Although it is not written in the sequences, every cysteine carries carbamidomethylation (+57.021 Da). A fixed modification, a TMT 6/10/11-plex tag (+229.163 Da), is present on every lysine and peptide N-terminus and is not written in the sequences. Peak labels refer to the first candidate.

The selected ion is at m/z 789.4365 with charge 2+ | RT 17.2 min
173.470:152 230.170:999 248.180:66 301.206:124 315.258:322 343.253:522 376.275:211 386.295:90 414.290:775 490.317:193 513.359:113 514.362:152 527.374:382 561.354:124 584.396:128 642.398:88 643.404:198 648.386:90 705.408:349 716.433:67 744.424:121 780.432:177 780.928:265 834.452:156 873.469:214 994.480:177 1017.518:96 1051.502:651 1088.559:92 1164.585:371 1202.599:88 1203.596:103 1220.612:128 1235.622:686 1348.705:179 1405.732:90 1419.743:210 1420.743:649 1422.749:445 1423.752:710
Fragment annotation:
376.275	y1
490.317	y2
561.354	y3
648.386	y4
705.408	y5
834.452	y6
994.480	y7
1051.502	y8
1164.585	y9
1235.622	y10
343.253	b1
414.290	b2
527.374	b3
584.396	b4
744.424	b5
873.469	b6
1017.518	b8
1088.559	b9
1202.599	b10
315.258	a1
386.295	a2
716.433	a5
780.432	precursor-H2O++
780.928	precursor-NH3++
230.170	cleaved tag
1203.596	b10 M+1
Peptide: IALGCEGSANK
Probability correct: 99%
Next best: none in contention
Mods: only the fixed ones; Chemical formula: C61[13C]8H118N16[15N]2O21S; Calculated mass: 1576.8649 Da; Error: -4.1 ppm; Matched intensity: 69%; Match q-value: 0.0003; From protein: N(6)-L-threonylcarbamoyladenine synthase (CTHT_0067740, G0SGV8); Neutral mass: 1576.858 Da

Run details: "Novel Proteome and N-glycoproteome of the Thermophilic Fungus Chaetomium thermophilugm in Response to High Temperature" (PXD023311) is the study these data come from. Sample organism: Thermochaetoides thermophila. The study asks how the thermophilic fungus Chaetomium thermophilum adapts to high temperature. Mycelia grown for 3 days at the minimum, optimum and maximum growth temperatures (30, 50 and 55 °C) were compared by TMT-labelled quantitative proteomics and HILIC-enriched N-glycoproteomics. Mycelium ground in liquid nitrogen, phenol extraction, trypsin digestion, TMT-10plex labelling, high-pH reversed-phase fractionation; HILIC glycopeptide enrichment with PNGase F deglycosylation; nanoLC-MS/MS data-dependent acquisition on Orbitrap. Sample details: strain: CGMCC 3.17990; material: mycelium; medium: CCM medium; time: 3 days growth; temperature: 30, 50 and 55 °C mixed in one TMT set; fraction: 7. For digestion, trypsin was used. MS/MS on Q Exactive Plus, fragmentation by HCD.